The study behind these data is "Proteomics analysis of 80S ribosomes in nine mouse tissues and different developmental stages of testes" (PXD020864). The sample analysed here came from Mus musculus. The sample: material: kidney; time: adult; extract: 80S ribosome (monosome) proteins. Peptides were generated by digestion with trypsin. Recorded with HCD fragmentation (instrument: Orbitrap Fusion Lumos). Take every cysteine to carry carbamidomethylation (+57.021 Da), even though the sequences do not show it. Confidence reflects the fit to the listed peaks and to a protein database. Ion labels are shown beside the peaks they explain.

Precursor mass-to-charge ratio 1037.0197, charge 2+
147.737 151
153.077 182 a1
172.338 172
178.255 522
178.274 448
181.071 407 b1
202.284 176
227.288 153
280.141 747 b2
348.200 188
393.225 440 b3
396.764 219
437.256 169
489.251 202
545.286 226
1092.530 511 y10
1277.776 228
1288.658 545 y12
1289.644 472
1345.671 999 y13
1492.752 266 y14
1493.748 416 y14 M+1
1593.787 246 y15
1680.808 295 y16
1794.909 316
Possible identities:
1. [Carbamyl]-HVLSTFGPVPEFSGATVER: low
Neutral mass: 2072.025 Da